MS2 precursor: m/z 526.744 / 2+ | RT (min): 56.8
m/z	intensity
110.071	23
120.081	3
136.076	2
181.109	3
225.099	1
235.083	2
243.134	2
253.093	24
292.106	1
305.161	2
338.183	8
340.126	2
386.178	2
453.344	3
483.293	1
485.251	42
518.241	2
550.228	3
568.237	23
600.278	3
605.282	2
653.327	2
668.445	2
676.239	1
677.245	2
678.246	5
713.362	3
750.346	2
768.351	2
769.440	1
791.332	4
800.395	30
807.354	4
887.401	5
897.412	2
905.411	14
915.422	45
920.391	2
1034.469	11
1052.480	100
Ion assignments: imm. H (110.071), imm. F (120.081), imm. Y (136.076), a_2 (225.099), b_2-18 (235.083), b_2 (253.093), y_2-17 (305.161), b_3 (340.126), y_3 (485.251), b_5-18 (550.228), b_5 (568.237), y_4 (600.278), y_5 (713.362), y_6 (800.395), b_7 (887.401), y_7-18 (897.412), y_7 (915.422), precursor (1052.480)
Sequence: HDSIDYRF
Chance of being right: 99%
PTMs: none
Formula: C47H65N13O15
Intensity explained: 80%
Bond coverage: 6 of 7
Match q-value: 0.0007
Taxon: Homo sapiens
Precursor neutral mass: 1051.473 Da
Order not fixed by the main ion series: Y6-R7

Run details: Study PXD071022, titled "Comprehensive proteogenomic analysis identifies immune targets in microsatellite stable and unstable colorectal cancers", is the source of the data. Sample from Homo sapiens. Experimental condition: material: primary tumor tissue (colon); clinical group: colorectal adenocarcinoma; extract: HLA class I peptides (W6/32 immunoprecipitation). The peptides under study were measured in the absence of a protease digestion step. These spectra were measured on Orbitrap Ascend.